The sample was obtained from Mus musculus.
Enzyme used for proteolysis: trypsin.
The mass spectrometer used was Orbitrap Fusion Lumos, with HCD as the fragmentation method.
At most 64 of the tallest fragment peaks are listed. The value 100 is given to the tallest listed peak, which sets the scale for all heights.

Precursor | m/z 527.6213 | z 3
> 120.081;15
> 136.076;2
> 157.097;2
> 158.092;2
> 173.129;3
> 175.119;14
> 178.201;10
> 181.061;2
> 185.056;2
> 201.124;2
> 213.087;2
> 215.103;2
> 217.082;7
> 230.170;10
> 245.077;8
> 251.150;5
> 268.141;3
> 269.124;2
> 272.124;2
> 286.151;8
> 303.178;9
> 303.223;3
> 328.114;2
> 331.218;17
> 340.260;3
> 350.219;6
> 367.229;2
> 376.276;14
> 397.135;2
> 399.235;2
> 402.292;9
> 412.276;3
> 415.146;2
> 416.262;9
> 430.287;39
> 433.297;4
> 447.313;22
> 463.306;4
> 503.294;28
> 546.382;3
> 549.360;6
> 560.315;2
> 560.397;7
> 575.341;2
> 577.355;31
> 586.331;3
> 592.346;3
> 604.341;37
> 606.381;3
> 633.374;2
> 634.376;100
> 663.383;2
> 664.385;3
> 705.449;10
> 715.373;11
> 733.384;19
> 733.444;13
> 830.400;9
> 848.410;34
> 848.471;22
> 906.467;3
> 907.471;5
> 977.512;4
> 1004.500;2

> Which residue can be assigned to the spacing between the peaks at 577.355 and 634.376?
Measured gap 57.021 versus residue mass 57.021: a match to glycine (G).

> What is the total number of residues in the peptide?
The peptide has 12 residues.

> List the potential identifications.
(+229.16)-TVFGVDETSLQR (near certain, 99%)

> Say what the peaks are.
634.376  b4
430.287  b2
604.341  y5
848.410  y7
577.355  b3
503.294  y4
848.471  b6
733.384  y6
331.218  b1
120.081  F immonium
175.119  y1
733.444  b5
715.373  y6-H2O
230.170  tag ion
705.449  a5
402.292  a2
416.262  y3
303.178  y2
830.400  y7-H2O
286.151  y2-NH3
245.077  internal DE
217.082  internal DE-CO
549.360  a3
977.512  b7
606.381  a4
303.223  a1
412.276  b2-H2O
173.129  internal SL-CO
586.331  y5-H2O
201.124  internal SL
399.235  y3-NH3
215.103  internal VD
272.124  internal GVD
157.097  internal GV
1004.500  y9
158.092  y1-NH3